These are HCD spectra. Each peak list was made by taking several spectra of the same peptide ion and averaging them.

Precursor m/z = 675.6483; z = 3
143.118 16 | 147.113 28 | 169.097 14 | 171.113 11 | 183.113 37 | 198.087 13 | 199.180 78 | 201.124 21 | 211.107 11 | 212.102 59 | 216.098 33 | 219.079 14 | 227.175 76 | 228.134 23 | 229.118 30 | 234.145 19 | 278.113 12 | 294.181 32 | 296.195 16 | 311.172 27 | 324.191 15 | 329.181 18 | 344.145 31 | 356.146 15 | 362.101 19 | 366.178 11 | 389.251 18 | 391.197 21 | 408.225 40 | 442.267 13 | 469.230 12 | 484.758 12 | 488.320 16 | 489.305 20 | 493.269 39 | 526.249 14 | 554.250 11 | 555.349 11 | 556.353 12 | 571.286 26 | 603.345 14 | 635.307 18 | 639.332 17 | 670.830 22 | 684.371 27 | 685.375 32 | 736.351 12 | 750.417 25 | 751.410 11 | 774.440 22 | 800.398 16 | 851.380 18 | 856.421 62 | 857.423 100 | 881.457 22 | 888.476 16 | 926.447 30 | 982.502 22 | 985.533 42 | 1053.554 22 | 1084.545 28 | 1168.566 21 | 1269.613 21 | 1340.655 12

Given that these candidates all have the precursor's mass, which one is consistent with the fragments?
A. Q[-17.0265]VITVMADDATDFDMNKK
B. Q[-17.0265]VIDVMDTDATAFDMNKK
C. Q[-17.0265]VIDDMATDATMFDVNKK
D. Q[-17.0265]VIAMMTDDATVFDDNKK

Option C.

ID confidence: secure
Annotated peaks:
147.113	y1
389.251	y3
488.320	y4
603.345	y5
750.417	y6
881.457	y7
982.502	y8
1053.554	y9
1168.566	y10
1269.613	y11
635.307	y11^2+
1340.655	y12
670.830	y12^2+
736.351	y13^2+
851.380	y15^2+
211.107	b2
324.191	b3
554.250	b5
183.113	a2
296.195	a3
526.249	a5
344.145	int(IDD)
362.101	int(DDM)
751.410	y6 isotope